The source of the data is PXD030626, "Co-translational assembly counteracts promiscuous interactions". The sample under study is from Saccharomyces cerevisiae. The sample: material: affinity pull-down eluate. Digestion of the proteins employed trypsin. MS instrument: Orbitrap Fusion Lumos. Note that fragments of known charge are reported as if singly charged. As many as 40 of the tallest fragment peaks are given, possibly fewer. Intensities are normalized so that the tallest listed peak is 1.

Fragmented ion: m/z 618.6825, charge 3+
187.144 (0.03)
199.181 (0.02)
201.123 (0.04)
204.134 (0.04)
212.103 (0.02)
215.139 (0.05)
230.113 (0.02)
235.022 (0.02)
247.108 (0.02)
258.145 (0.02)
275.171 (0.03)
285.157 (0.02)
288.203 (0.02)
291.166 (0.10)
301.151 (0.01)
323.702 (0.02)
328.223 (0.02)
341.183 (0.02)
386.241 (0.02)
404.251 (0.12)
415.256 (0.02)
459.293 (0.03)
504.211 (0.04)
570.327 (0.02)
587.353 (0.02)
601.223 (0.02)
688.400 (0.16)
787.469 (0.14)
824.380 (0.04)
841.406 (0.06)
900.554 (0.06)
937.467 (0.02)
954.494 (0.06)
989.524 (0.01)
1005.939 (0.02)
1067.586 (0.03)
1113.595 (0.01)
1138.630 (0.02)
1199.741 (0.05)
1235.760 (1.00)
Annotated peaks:
| m/z | ion |
|---|---|
| 275.171 | y_2 |
| 459.293 | y_4 |
| 587.353 | y_5 |
| 688.400 | y_6 |
| 787.469 | y_7 |
| 900.554 | y_8 |
| 285.157 | b_3 |
| 841.406 | b_8 |
| 954.494 | b_9 |
| 258.145 | y_2-NH3 |
| 570.327 | y_5-NH3 |
| 824.380 | b_8-NH3 |
| 937.467 | b_9-NH3 |
| 301.151 | TQA internal |
Proposed peptide: LGNLDQAELLVTQALQK - firm
Formula: C81H140N22O27
Mass error: -0.1 ppm
Cleavages seen: 8 of 16
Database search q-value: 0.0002
Protein match: Pre-mRNA-splicing factor 6 (PRP6, P19735)
Location: 750-766
Protein's organism: Saccharomyces cerevisiae